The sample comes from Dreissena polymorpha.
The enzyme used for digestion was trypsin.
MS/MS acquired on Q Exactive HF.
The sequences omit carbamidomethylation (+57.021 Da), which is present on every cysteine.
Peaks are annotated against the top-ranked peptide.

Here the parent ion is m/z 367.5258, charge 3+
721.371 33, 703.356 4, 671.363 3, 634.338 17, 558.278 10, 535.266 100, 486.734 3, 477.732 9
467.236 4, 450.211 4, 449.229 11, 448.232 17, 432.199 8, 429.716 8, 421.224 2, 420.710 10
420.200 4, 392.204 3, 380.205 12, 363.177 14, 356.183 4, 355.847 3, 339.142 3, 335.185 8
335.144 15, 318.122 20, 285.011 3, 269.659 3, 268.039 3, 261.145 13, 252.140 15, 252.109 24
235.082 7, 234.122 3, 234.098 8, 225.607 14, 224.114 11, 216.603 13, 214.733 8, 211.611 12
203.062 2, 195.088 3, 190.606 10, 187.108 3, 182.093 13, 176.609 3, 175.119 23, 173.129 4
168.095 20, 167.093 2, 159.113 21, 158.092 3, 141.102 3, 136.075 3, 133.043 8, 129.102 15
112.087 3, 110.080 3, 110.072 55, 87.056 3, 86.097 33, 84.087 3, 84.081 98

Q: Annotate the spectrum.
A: 175.119: y(1) +R, 721.371: y(7), 195.088: b(2) +GH, 252.109: b(3) +G, 380.205: b(4) +K, 190.606: b(4)++, 467.236: b(5) +S, 234.122: b(5)++, 158.092: y(1)-NH3, 703.356: y(7)-H2O, 234.098: b(3)-H2O, 363.177: b(4)-NH3, 182.093: b(4)-NH3++, 449.229: b(5)-H2O, 450.211: b(5)-NH3, 225.607: b(5)-NH3++, 167.093: a(2), 224.114: a(3), 84.081: imm(K-NH3), 110.072: imm(H), 112.087: imm(R-NH3)

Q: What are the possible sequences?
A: GHGKSGTFPGR
Probability correct: 0.95

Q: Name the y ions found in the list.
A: y1 and y7.